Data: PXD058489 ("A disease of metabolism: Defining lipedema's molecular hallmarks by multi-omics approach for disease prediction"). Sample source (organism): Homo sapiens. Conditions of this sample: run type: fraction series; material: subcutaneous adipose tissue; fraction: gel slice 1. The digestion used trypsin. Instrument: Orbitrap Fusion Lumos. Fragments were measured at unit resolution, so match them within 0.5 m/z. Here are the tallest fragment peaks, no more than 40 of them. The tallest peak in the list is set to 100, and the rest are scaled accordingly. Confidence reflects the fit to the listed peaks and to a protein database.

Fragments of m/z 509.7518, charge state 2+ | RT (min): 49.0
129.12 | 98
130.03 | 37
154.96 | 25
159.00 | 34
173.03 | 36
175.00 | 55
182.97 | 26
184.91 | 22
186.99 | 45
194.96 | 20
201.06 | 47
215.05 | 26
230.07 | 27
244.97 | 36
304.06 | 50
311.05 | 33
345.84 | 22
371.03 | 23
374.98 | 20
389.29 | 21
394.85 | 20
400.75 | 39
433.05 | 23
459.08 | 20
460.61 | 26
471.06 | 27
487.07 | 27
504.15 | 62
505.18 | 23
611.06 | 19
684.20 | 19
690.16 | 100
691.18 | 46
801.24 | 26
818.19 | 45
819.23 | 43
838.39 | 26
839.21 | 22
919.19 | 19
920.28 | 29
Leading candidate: VTQWAEER
Conf.: confident
Modified residues: none
Error: +1.1 ppm
Share of listed intensity explained: 49%
Backbone bonds with an ion: 7 of 7
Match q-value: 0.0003
From protein: Kinesin-like protein KIF13A (KIF13A, Q9H1H9)
Protein positions: 660-667
Taxon: Homo sapiens
Neutral mass: 1017.489 Da
Order not shown by the fragments: none
Peak assignments: Imm-W (159.00), a2 (173.03), y1 (175.00), b2-H2O (182.97), b2 (201.06), y2 (304.06), b3-H2O (311.05), y5++ (345.84), y3 (433.05), y7++ (460.61), y4 (504.15), y4 isotope (505.18), y5 (690.16), y5 isotope (691.18), y6-NH3 (801.24), y6 (818.19), y7 (919.19)